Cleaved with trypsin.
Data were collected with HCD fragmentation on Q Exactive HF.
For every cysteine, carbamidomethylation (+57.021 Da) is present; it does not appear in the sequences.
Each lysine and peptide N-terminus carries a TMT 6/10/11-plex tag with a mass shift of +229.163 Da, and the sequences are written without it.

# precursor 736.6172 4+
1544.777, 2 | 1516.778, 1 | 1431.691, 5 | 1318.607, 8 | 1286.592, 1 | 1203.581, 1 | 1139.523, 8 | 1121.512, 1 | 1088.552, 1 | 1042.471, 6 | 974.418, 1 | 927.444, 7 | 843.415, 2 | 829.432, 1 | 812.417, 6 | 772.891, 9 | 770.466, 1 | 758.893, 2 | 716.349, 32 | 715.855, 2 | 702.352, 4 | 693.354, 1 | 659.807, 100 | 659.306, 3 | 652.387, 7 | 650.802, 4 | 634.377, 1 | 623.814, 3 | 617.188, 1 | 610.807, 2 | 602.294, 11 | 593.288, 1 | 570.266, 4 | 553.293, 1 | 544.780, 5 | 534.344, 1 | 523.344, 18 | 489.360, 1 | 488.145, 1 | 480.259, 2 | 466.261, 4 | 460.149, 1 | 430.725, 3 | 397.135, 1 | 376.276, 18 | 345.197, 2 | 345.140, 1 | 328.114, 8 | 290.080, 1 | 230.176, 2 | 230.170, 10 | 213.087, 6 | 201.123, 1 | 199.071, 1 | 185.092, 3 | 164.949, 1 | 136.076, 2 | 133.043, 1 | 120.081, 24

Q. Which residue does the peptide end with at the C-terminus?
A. Lysine (K).

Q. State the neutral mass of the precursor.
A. The expression (m/z − 1.00728) × 4 evaluates to 2942.440 Da.

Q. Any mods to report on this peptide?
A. Negative.

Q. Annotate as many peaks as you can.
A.
y(1): 376.276
y(2): 523.344
y(3): 652.387
y(4): 812.417
y(5): 927.444
y(6): 1042.471
y(7): 1139.523
y(7)++: 570.266
y(8): 1286.592
b(1): 345.197
b(6)++: 430.725
b(7)++: 480.259
b(8): 1088.552
b(8)++: 544.780
b(9): 1203.581
b(9)++: 602.294
b(10): 1318.607
b(10)++: 659.807
b(11): 1431.691
b(11)++: 716.349
b(12): 1544.777
b(12)++: 772.891
b(13)++: 829.432
y(3)-H2O: 634.377
y(7)-H2O: 1121.512
b(6)-NH3: 843.415
b(9)-H2O++: 593.288
b(10)-H2O++: 650.802
a(12): 1516.778
int PD-CO: 185.092
int PD: 213.087
int CE: 290.080
int PDD: 328.114
int PDDC: 488.145
int PDDCE: 617.188
imm(F): 120.081
imm(C(cam)): 133.043
whole tag: 230.170

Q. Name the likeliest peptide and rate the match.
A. DRTSGNVEDDLIIFPDDCEFK, very high, 99%

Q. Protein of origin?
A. Proteasomal ubiquitin receptor ADRM1 (ADRM1, Q16186), residues 63 to 83.

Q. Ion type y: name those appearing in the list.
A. y1, y2, y3, y4, y5, y6, y7 and y8.

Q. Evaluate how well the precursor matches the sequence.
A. Calc. m/z 736.6166, error +0.8 ppm.

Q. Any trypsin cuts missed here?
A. The missed-cleavage count is 1, with no cut after R2.